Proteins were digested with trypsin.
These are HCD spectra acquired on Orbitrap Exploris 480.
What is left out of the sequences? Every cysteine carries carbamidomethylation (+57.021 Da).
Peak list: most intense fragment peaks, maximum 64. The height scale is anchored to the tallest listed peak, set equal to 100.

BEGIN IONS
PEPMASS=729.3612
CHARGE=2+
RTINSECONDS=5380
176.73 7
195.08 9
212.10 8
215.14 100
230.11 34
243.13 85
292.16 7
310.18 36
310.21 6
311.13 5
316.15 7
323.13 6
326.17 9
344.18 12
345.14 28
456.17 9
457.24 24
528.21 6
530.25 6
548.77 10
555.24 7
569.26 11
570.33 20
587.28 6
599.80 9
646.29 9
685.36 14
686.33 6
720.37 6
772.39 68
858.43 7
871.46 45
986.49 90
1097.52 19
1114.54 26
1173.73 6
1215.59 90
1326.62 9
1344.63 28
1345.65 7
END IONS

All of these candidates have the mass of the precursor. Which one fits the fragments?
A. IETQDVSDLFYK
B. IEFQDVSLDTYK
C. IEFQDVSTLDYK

Option A, IETQDVSDLFYK.

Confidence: near certain, 99%
Matched peaks: TQ-H2O internal 212.10, a2 215.14, TQ internal 230.11, b2 243.13, y2-H2O 292.16, y2 310.18, SDL internal 316.15, b3-H2O 326.17, b3 344.18, TQD internal 345.14, y3 457.24, y9-H2O++ 548.77, b5-H2O 569.26, y4 570.33, b5 587.28, y5 685.36, b6 686.33, y6 772.39, y7 871.46, y8 986.49, y9-NH3 1097.52, y9 1114.54, y10 1215.59, y11-H2O 1326.62, y11 1344.63